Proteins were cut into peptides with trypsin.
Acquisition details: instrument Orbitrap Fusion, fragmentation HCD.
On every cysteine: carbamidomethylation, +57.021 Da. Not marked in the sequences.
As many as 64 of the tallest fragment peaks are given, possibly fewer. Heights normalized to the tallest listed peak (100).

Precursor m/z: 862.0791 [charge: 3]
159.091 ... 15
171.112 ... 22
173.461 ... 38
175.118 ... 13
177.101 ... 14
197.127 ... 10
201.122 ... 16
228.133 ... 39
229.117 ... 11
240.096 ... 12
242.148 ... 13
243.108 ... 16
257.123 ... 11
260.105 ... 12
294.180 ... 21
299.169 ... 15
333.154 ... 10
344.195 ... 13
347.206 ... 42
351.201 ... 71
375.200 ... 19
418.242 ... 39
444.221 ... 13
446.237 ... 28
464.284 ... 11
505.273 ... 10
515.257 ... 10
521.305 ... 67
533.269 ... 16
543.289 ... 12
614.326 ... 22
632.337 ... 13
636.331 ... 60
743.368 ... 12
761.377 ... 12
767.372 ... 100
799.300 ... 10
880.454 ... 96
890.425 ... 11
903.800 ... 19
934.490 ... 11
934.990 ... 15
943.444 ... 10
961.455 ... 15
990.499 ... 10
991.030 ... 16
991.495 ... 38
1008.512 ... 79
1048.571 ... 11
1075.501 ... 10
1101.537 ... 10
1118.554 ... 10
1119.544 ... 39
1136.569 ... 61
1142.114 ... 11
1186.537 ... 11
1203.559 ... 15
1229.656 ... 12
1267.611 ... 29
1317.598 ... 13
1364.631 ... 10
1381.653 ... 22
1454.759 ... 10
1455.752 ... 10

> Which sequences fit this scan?
GLGFASVEEANQNMQQLMDGLGFK
Confidence: 99%

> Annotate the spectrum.
mz,ion
171.11,b2
201.12,int(VE-CO)
228.13,b3
229.12,int(VE)
242.15,int(QL)
243.11,int(NQ)
257.12,int(QQ)
260.11,int(MQ)
294.18,y2
347.21,a4
351.20,y3
375.20,b4
418.24,a5
446.24,b5
464.28,y4
505.27,a6
515.26,b6-H2O
521.31,y5
533.27,b6
614.33,b7-H2O
632.34,b7
636.33,y6
743.37,b8-H2O
761.38,b8
767.37,y7
880.45,y8
890.43,b9
943.44,b10-H2O
961.46,b10
990.50,y9-H2O
991.50,y9-NH3
1008.51,y9
1075.50,b11
1118.55,y10-H2O
1119.54,y10-NH3
1136.57,y10
1186.54,b12-NH3
1203.56,b12
1267.61,y11
1317.60,b13
1364.63,y12-NH3
1381.65,y12

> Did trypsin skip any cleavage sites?
The peptide contains none.

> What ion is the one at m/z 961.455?
The ion b10 gives the peak at m/z 961.455; it corresponds to the first 10 residues (GLGFASVEEA), charge 1+.

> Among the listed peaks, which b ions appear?
b2, b3, b4, b5, b6, b7, b8, b9, b10, b11, b12 and b13.